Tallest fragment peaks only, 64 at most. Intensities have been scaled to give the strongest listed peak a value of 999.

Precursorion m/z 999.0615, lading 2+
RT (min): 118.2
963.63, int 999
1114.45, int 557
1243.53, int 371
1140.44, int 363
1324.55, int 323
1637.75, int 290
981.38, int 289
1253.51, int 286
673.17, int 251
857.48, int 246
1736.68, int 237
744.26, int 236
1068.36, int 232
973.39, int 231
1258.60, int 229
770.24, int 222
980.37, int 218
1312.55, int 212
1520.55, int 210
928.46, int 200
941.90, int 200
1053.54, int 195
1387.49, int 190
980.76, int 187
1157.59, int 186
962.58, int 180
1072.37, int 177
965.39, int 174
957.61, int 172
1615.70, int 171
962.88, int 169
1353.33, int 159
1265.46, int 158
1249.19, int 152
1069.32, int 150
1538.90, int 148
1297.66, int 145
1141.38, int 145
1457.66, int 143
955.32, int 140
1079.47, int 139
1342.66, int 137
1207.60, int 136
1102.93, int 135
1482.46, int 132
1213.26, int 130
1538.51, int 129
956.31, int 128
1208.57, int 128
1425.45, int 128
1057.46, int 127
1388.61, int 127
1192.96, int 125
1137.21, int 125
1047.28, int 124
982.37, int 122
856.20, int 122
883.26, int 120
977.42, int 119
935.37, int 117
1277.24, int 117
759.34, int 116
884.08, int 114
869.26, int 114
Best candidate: LIIAEDVEGEALATLVVNK (0.99)
Modifications: none
Elemental formula: C89H153N21O30
Mass error: -0.4 ppm
Matched intensity: 32%
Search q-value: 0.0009
Observed mass: 1996.108 Da
Specificity: one end was not made by the enzyme
Residues whose order the peaks leave open: L1-E5, T14-V16, N18-K19
Marked peaks:
* 673.17 = y6
* 744.26 = y7
* 857.48 = y8
* 928.46 = y9
* 1057.46 = y10
* 1114.45 = y11
* 1243.53 = y12
* 1342.66 = y13
* 1457.66 = y14
* 883.26 = b8
* 1140.44 = b11
* 1253.51 = b12
* 1324.55 = b13
* 1637.75 = b16
* 1736.68 = b17
* 1141.38 = b11 isotope

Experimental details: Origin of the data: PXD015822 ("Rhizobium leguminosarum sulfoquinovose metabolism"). The sample derives from Rhizobium cf. leguminosarum. Sample details: material: whole cell lysate; treatment: sulfoquinovose. Protease: trypsin. Mass spectrometer: LTQ Orbitrap Elite. Fragmentation method: CID. Fragment tolerance: 0.5 m/z.